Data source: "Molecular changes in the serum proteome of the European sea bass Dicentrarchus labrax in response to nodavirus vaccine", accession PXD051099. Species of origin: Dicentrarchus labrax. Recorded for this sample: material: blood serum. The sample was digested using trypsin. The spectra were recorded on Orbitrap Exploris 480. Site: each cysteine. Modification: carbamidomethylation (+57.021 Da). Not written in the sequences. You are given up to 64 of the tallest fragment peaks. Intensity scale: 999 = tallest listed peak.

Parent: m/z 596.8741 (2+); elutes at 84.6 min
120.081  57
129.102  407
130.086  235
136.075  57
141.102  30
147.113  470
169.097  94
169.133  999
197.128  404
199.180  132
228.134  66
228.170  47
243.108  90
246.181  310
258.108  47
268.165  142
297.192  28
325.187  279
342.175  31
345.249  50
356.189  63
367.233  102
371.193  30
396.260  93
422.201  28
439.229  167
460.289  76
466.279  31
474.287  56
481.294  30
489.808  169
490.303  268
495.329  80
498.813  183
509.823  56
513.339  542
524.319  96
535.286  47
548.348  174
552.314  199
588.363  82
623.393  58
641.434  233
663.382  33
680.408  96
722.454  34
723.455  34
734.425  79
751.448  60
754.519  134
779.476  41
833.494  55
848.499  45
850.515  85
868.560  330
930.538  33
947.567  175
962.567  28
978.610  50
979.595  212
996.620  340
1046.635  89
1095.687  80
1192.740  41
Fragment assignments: y1 +K 147.113 | y2 +V 246.181 | y3 +V 345.249 | y5 +PA 513.339 | y6 +K 641.434 | y7 +L 754.519 | y8 +N 868.560 | y9 +Q 996.620 | y9++ 498.813 | y10 +V 1095.687 | y10++ 548.348 | b2 +PV 197.128 | b3 +Q 325.187 | b4 +N 439.229 | b5 +L 552.314 | b6 +K 680.408 | b8 +PA 848.499 | b9 +V 947.567 | b9++ 474.287 | b10 +V 1046.635 | y1-H2O 129.102 | y1-NH3 130.086 | y2-H2O 228.170 | y9-NH3 979.595 | y9-NH3++ 490.303 | b4-NH3 422.201 | b5-NH3 535.286 | b6-NH3 663.382 | b9-NH3 930.538 | a2 169.133 | a3 297.192 | a5 524.319 | parent-NH3++ 588.363 | parent 1192.740 | PA-CO internal 141.102 | PA internal 169.097 | VQ internal 228.134 | QN internal 243.108 | PAV internal 268.165 | VQN internal 342.175 | PAVV internal 367.233 | KPAV internal 396.260
Rank 1: PVQNLKPAVVK (99%)
Modified residues: none
Molecular formula: C55H97N15O14
Theoretical neutral mass: 1191.7339 Da
Precursor mass error: -0.2 ppm
Bonds covered: 9 of 10
Stretches of unproven order: P7-A8